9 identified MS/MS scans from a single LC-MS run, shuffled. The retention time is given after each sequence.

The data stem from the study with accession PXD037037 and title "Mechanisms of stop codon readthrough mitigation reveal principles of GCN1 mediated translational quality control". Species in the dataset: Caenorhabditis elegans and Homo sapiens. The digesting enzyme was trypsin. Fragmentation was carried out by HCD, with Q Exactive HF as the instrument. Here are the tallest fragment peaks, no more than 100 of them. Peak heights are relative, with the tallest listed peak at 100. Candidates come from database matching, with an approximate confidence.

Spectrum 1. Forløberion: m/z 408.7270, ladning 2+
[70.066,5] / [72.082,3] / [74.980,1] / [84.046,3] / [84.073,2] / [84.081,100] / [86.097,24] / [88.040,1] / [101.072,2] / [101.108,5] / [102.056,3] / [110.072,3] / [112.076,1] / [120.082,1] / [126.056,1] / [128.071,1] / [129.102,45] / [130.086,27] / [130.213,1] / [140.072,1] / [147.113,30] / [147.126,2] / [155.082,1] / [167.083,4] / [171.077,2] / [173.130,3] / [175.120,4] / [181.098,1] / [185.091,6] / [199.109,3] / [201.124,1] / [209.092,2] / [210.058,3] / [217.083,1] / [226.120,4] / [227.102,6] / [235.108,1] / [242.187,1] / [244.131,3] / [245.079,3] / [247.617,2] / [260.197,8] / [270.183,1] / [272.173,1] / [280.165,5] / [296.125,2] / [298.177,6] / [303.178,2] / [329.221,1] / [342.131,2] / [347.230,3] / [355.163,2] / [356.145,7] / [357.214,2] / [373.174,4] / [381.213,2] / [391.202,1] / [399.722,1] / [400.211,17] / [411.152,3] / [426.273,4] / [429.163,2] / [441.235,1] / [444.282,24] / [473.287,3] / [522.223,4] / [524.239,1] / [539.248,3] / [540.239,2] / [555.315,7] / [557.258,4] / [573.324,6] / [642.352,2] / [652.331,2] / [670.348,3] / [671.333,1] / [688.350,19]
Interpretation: KDEPSLK
Chance of being right: 85%
Other contenders: something unlisted (15%)
Explained peaks: 84.081 -> immonium K-17 | 129.102 -> y1-18 | 147.113 -> y1 | 130.086 -> y1-17 | 444.282 -> y4 | 86.097 -> immonium L/I | 688.350 -> y6 | 400.211 -> precursor-17(2+) | 260.197 -> y2 | 356.145 -> b3-17 | 555.315 -> y5-18 | 573.324 -> y5 | 185.091 -> PS internal | 227.102 -> b2-17 | 298.177 -> PSL internal | 280.165 -> PSL-18 internal | 101.108 -> a1 | 70.066 -> immonium P | 557.258 -> b5 | 226.120 -> b2-18 | 373.174 -> b3 | 167.083 -> PS-18 internal | 426.273 -> y4-18 | 245.079 -> DE internal | 670.348 -> b6 | 84.046 -> immonium E-18 | 244.131 -> b2 | 347.230 -> y3 | 102.056 -> immonium E | 173.130 -> SL-28 internal | 539.248 -> b5-18 | 540.239 -> b5-17 | 429.163 -> DEPS internal | 652.331 -> b6-18 | 642.352 -> a6 | 355.163 -> b3-18 | 342.131 -> DEP internal | 88.040 -> immonium D | 671.333 -> y6-17 | 217.083 -> DE-28 internal | 201.124 -> SL internal | 399.722 -> precursor-18(2+) | 329.221 -> y3-18 | 242.187 -> y2-18
Elution time: 13.7 minutes

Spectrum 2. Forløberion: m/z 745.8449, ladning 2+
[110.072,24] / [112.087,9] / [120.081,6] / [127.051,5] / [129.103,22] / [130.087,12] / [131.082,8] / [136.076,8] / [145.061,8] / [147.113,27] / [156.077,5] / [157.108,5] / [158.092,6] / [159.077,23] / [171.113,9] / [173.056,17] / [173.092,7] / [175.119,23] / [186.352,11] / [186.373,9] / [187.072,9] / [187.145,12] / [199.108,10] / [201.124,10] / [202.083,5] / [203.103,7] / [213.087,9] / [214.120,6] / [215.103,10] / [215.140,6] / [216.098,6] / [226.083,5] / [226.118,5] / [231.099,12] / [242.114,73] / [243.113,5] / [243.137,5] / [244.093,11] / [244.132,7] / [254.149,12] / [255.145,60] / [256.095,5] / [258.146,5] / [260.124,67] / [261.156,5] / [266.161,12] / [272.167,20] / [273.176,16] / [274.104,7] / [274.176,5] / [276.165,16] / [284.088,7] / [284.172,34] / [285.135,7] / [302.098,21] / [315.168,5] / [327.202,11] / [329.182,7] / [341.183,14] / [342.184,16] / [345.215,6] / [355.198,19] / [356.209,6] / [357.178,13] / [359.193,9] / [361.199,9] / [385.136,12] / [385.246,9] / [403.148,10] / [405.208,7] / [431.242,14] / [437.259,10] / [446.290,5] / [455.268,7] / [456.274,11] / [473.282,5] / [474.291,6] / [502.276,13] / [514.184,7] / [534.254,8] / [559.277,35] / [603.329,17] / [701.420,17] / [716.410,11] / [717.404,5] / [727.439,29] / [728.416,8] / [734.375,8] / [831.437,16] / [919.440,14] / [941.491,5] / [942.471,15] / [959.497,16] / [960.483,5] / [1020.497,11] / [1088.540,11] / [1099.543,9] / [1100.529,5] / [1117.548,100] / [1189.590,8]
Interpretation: N(deam)GETEQDITAFHK
Chance of being right: 98%
Explained peaks: 284.172 -> y2 | 147.113 -> y1 | 110.072 -> immonium H | 129.103 -> y1-18 | 302.098 -> b3 | 603.329 -> y5 | 173.056 -> b2 | 831.437 -> y7 | 959.497 -> y8 | 942.471 -> y8-17 | 431.242 -> y3 | 357.178 -> QDI internal | 502.276 -> y4 | 385.136 -> b4-18 | 130.087 -> y1-17 | 266.161 -> y2-18 | 1088.540 -> y9 | 716.410 -> y6 | 403.148 -> b4 | 1189.590 -> y10 | 145.061 -> a2 | 284.088 -> b3-18 | 514.184 -> b5-18 | 274.104 -> a3 | 120.081 -> immonium F | 941.491 -> y8-18
Elution time: 64.5 minutes

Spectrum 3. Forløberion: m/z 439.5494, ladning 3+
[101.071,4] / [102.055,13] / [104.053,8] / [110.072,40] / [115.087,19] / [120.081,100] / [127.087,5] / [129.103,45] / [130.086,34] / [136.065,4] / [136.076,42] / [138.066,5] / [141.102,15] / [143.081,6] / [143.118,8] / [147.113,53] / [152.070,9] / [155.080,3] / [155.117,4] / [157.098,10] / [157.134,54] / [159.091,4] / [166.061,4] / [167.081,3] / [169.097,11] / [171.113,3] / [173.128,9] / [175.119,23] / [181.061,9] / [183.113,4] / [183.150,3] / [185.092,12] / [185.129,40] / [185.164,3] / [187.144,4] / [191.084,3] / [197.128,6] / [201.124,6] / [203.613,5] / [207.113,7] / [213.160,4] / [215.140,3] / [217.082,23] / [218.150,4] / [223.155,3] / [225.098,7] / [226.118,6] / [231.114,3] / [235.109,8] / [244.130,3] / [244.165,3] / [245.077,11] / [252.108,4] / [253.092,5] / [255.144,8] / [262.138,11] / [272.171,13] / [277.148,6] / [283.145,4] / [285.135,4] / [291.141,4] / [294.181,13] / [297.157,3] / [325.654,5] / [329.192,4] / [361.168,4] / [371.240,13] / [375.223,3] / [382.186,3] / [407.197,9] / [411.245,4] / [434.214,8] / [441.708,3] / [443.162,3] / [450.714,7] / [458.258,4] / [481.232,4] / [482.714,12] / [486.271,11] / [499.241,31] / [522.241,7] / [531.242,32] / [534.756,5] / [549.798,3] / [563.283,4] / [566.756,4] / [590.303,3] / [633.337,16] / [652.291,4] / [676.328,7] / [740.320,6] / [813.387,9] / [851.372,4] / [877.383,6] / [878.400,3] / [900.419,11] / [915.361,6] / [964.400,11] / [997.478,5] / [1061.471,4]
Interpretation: LAAPSHW(diox)M(ox)LDK
Chance of being right: 90%
Explained peaks: 157.134 -> a2 | 147.113 -> y1 | 129.103 -> y1-18 | 110.072 -> immonium H | 185.129 -> b2 | 130.086 -> y1-17 | 531.242 -> y8(2+) | 499.241 -> y8-64(2+) | 482.714 -> y7(2+) | 900.419 -> y7-64 | 262.138 -> y2 | 813.387 -> y6-64 | 104.053 -> immonium M | 450.714 -> y7-64(2+) | 522.241 -> y8-18(2+) | 676.328 -> y5-64 | 740.320 -> y5 | 877.383 -> y6 | 997.478 -> y8-64 | 534.756 -> y9-64(2+) | 458.258 -> y4-64 | 566.756 -> y9(2+) | 159.091 -> immonium W | 1061.471 -> y8 | 375.223 -> y3 | 244.130 -> y2-18
Elution time: 67.1 minutes

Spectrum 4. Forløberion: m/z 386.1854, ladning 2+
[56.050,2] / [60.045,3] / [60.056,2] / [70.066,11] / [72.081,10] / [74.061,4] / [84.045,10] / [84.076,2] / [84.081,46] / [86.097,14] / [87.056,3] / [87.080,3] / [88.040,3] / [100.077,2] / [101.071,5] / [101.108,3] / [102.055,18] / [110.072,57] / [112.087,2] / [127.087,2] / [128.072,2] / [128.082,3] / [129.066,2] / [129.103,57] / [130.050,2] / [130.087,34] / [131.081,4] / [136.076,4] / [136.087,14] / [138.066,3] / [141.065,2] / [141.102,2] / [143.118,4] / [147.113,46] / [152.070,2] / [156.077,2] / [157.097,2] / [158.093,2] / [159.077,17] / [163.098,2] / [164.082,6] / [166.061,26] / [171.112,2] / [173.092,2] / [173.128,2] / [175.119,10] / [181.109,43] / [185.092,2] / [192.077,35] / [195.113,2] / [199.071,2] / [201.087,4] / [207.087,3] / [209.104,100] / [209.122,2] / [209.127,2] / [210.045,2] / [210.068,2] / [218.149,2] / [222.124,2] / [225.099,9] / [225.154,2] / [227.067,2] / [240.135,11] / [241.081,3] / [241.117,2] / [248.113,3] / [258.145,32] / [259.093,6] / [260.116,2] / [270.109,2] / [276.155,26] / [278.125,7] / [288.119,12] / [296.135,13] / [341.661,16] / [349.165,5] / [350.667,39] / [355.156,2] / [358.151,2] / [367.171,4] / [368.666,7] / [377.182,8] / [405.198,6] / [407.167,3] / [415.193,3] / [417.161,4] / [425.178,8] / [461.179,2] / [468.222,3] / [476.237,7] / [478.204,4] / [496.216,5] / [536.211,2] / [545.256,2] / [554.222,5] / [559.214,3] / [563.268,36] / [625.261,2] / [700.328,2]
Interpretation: AHSAEEK
Chance of being right: 99%
Explained peaks: 209.104 -> b2 | 129.103 -> y1-18 | 110.072 -> immonium H | 84.081 -> immonium K-17 | 147.113 -> y1 | 181.109 -> a2 | 350.667 -> y6(2+) | 563.268 -> y5 | 130.087 -> y1-17 | 258.145 -> y2-18 | 276.155 -> y2 | 102.055 -> immonium E | 159.077 -> SA internal | 341.661 -> y6-18(2+) | 296.135 -> b3 | 288.119 -> SAE internal | 84.045 -> immonium E-18 | 225.099 -> HS internal | 425.178 -> HSAE internal | 377.182 -> precursor-18(2+) | 476.237 -> y4 | 278.125 -> b3-18 | 259.093 -> EE internal | 405.198 -> y3 | 496.216 -> b5 | 349.165 -> b4-18 | 131.081 -> SA-28 internal | 417.161 -> SAEE internal | 478.204 -> b5-18 | 201.087 -> AE internal | 367.171 -> b4 | 241.081 -> EE-18 internal | 207.087 -> HS-18 internal | 101.108 -> immonium K | 468.222 -> a5 | 60.045 -> immonium S | 270.109 -> SAE-18 internal | 173.092 -> AE-28 internal | 545.256 -> y5-18 | 700.328 -> y6 | 141.065 -> SA-18 internal | 625.261 -> b6
Elution time: 9.7 minutes

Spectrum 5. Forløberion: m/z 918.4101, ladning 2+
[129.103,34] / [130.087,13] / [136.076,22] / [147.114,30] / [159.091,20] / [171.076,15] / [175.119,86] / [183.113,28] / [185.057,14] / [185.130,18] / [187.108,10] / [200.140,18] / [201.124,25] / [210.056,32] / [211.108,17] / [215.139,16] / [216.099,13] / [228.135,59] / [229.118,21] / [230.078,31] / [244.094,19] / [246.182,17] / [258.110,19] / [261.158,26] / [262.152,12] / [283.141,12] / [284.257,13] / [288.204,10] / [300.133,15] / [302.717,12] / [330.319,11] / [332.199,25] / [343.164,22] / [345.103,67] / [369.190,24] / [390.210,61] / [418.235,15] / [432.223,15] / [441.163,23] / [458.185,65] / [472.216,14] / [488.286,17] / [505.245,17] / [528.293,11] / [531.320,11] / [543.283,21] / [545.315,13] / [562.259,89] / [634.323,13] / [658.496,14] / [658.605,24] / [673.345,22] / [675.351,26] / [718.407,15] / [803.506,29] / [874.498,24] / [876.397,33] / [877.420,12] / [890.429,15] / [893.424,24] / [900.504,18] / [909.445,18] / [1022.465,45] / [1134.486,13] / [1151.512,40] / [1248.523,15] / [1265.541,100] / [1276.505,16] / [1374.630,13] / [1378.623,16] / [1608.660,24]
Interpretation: INDDINEEW(diox)IGDQSR
Chance of being right: 90%
Explained peaks: 1265.541 -> y10 | 562.259 -> y5 | 175.119 -> y1 | 345.103 -> NDD internal | 458.185 -> b4 | 390.210 -> y3 | 228.135 -> b2 | 1022.465 -> y8 | 1151.512 -> y9 | 876.397 -> y7-17 | 230.078 -> ND internal | 675.351 -> y6 | 201.124 -> DI-28 internal | 1608.660 -> y13 | 893.424 -> y7 | 441.163 -> b4-17 | 343.164 -> b3 | 229.118 -> DI internal | 159.091 -> immonium W | 244.094 -> NE internal | 200.140 -> a2 | 211.108 -> b2-17 | 505.245 -> y4 | 1378.623 -> y11 | 1248.523 -> y10-17 | 216.099 -> QS internal | 1134.486 -> y9-17 | 262.152 -> y2
Elution time: 89.6 minutes

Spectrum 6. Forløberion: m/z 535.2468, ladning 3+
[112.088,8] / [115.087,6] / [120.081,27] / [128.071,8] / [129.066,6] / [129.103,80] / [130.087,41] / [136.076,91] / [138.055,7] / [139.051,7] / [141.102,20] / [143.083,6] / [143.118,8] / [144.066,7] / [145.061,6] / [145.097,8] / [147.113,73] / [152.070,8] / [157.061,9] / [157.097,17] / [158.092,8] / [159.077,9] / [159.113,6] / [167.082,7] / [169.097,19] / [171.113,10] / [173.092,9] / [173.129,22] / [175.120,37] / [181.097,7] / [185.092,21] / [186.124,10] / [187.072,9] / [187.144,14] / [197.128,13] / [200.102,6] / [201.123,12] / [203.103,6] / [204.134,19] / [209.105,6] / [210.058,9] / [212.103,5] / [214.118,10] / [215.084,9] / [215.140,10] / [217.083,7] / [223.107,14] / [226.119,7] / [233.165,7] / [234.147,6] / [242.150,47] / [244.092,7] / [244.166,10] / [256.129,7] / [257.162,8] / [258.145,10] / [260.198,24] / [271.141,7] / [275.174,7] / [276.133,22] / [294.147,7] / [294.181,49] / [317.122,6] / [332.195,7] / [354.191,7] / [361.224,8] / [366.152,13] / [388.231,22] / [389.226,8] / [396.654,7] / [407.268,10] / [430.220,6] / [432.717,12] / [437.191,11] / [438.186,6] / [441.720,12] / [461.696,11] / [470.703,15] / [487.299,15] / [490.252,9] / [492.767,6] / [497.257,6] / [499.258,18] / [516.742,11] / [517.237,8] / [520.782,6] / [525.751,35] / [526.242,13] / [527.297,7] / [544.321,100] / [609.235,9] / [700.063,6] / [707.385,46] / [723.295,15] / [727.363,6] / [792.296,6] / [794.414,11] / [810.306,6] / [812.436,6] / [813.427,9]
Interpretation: NNHAN(deam)GNSSYGVNVR
Chance of being right: 90%
Explained peaks: 544.321 -> y5 | 136.076 -> immonium Y | 707.385 -> y6 | 175.120 -> y1 | 388.231 -> y3 | 487.299 -> y4 | 366.152 -> b3 | 432.717 -> y8-17(2+) | 437.191 -> b4 | 794.414 -> y7 | 609.235 -> b6 | 158.092 -> y1-17 | 257.162 -> y2-17 | 112.088 -> immonium R-17 | 354.191 -> y6(2+) | 244.092 -> AN(deam)G internal | 396.654 -> b8-18(2+) | 527.297 -> y5-17 | 271.141 -> GVN internal | 792.296 -> b8-18 | 810.306 -> b8
Elution time: 33.9 minutes

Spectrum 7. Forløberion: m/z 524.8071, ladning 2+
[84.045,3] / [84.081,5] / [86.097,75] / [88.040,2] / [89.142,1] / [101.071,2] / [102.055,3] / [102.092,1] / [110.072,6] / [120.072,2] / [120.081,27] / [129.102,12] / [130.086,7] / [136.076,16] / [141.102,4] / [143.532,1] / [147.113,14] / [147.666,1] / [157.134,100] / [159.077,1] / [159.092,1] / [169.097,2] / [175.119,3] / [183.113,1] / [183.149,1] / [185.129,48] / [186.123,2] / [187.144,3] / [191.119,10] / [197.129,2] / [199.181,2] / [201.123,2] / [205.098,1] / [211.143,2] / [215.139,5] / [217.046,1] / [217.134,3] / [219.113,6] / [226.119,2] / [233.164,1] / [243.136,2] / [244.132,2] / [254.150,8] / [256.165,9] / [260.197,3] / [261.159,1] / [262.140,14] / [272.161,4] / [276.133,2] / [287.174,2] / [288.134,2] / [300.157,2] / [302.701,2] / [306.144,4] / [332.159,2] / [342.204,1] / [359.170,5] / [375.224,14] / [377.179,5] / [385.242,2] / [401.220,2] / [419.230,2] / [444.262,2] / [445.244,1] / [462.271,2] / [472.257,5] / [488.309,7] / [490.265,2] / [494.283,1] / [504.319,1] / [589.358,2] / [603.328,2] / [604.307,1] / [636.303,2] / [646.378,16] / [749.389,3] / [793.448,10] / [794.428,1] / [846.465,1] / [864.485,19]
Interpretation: AIAFGTLLDK
Chance of being right: 99%
Explained peaks: 157.134 -> a2 | 86.097 -> immonium L/I | 185.129 -> b2 | 120.081 -> immonium F | 864.485 -> y8 | 646.378 -> y6 | 262.140 -> y2 | 147.113 -> y1 | 375.224 -> y3 | 129.102 -> y1-18 | 191.119 -> AF-28 internal | 793.448 -> y7 | 256.165 -> b3 | 254.150 -> GTL-18 internal | 130.086 -> y1-17 | 488.309 -> y4 | 219.113 -> AF internal | 84.081 -> immonium K-17 | 215.139 -> TL internal | 377.179 -> AFGT internal | 272.161 -> GTL internal | 306.144 -> FGT internal | 187.144 -> TL-28 internal | 589.358 -> y5 | 288.134 -> FGT-18 internal | 419.230 -> FGTL internal | 197.129 -> TL-18 internal | 244.132 -> y2-18 | 88.040 -> immonium D | 276.133 -> AFG internal | 846.465 -> y8-18 | 159.077 -> GT internal | 205.098 -> FG internal | 342.204 -> LLD internal
Elution time: 125.2 minutes

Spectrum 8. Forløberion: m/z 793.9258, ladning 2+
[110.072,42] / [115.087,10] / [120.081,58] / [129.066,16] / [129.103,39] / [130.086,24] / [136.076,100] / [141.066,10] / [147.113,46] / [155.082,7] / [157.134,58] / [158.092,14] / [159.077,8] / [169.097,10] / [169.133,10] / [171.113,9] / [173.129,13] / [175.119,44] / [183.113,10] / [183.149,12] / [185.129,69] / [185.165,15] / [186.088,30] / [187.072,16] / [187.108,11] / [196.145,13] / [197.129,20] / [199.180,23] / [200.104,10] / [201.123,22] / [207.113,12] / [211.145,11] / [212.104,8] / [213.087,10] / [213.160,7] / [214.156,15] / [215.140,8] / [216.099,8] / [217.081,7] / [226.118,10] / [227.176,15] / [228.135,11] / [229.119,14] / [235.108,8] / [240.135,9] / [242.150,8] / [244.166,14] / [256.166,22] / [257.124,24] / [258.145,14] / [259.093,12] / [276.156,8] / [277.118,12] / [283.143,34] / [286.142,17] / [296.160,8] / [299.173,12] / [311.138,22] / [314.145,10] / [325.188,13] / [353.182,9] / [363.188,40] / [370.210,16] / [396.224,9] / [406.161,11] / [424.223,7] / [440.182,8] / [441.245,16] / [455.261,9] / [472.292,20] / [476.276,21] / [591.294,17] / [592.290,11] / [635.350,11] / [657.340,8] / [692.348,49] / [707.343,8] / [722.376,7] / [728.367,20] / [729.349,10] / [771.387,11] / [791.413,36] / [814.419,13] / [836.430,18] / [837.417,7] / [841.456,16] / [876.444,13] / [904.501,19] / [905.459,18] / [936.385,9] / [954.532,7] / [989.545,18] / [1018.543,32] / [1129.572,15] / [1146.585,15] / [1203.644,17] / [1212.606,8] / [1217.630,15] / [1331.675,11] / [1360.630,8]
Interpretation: ALANAQNLVTDISEK
Chance of being right: 99%
Explained peaks: 185.129 -> b2 | 157.134 -> a2 | 692.348 -> y6 | 147.113 -> y1 | 363.188 -> y3 | 129.103 -> y1-18 | 791.413 -> y7 | 1018.543 -> y9 | 130.086 -> y1-17 | 257.124 -> ANA internal | 256.166 -> b3 | 476.276 -> y4 | 904.501 -> y8 | 591.294 -> y5 | 441.245 -> b5 | 370.210 -> b4 | 1129.572 -> y10-17 | 1217.630 -> y11 | 258.145 -> y2-18 | 299.173 -> LAN internal | 1331.675 -> y12 | 314.145 -> NAQ internal | 353.182 -> b4-17 | 455.261 -> QNLV internal | 657.340 -> y12-18(2+) | 276.156 -> y2 | 424.223 -> b5-17
Elution time: 113.3 minutes

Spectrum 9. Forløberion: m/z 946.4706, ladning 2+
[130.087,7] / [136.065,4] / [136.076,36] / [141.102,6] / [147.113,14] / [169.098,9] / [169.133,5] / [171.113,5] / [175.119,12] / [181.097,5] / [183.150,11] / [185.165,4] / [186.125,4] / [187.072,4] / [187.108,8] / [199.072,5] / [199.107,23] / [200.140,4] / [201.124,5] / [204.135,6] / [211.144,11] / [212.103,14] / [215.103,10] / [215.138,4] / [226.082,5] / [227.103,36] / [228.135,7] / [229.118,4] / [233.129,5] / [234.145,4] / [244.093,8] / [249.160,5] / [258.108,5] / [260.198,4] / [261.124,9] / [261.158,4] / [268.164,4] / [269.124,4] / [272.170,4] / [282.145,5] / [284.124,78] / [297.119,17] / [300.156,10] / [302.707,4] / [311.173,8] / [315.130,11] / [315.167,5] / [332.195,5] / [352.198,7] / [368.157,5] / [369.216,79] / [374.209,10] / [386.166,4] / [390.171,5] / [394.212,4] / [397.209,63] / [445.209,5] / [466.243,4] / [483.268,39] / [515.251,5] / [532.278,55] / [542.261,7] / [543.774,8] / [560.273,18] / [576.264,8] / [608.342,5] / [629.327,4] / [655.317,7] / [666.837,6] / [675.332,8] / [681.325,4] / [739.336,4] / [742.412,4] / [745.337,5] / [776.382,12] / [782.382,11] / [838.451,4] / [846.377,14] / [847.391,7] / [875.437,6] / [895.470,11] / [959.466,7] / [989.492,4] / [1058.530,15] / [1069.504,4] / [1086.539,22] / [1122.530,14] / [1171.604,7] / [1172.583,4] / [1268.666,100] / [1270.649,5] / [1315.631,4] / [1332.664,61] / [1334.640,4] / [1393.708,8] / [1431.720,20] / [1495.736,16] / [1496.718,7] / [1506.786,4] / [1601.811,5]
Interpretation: PEGLYPIYITM(ox)DNPPR
Chance of being right: 99%
Explained peaks: 1268.666 -> y11-64 | 369.216 -> a4 | 284.124 -> b3 | 397.209 -> b4 | 1332.664 -> y11 | 532.278 -> a5 | 483.268 -> y4 | 227.103 -> b2 | 136.076 -> immonium Y | 199.107 -> a2 | 1431.720 -> y12-64 | 560.273 -> b5 | 1495.736 -> y12 | 1058.530 -> y9-64 | 846.377 -> y7 | 1122.530 -> y9 | 175.119 -> y1 | 782.382 -> y7-64 | 895.470 -> y8-64 | 300.156 -> EGL internal | 374.209 -> LYP internal | 352.198 -> y3-17 | 959.466 -> y8 | 542.261 -> b5-18 | 666.837 -> y11(2+) | 282.145 -> EGL-18 internal | 745.337 -> y6 | 466.243 -> y4-17 | 272.170 -> y2 | 1315.631 -> y11-17
Elution time: 130.1 minutes